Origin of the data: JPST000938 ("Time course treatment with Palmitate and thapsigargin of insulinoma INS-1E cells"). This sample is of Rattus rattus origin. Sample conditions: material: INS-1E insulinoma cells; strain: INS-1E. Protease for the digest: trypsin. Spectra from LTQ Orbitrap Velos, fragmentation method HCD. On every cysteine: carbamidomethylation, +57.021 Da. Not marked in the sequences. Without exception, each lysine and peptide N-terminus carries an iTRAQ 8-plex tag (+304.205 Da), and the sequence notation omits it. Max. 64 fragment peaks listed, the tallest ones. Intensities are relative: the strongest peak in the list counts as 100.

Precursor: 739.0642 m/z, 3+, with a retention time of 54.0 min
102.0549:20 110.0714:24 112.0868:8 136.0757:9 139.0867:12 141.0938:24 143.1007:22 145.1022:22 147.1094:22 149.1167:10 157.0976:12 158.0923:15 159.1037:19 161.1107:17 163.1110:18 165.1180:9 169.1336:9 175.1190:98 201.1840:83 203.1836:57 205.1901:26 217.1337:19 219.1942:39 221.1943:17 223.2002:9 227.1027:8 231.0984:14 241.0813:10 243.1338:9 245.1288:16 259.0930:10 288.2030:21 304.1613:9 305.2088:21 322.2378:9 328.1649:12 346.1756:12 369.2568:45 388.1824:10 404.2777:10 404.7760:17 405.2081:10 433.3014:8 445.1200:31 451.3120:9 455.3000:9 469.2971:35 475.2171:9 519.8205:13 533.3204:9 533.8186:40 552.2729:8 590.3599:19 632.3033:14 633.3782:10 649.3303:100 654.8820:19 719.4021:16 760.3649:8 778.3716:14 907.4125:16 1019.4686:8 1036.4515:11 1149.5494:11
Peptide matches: {"KAEELEEEPFTER": 0.90}
Chemical formula: C83[13C]14H155N23[15N]2O33 | Precursor error: +3.5 ppm | Intensity explained: 53% | Cleavages seen: 12 of 12 | Observed mass: 2214.171 Da
Peak annotations:
m/z 102.0549: immonium E
m/z 112.0868: immonium R-NH3
m/z 158.0923: y1-NH3
m/z 175.1190: y1
m/z 217.1337: int(PF-CO)
m/z 227.1027: int(EP)
m/z 231.0984: int(TE)
m/z 241.0813: int(EE-H2O)
m/z 243.1338: int(EL)
m/z 245.1288: int(PF)
m/z 259.0930: int(EE)
m/z 304.1613: y2
m/z 305.2088: intact tag
m/z 328.1649: int(PFT-H2O)
m/z 346.1756: int(PFT)
m/z 369.2568: b1++
m/z 388.1824: y3-NH3
m/z 404.7760: b2++
m/z 405.2081: y3
m/z 469.2971: b3++
m/z 475.2171: int(EPFT)
m/z 533.8186: b4++
m/z 552.2729: y4
m/z 590.3599: b5++
m/z 632.3033: y5-NH3
m/z 649.3303: y5
m/z 654.8820: b6++
m/z 719.4021: b7++
m/z 760.3649: y6-H2O
m/z 778.3716: y6
m/z 907.4125: y7
m/z 1036.4515: y8
m/z 1149.5494: y9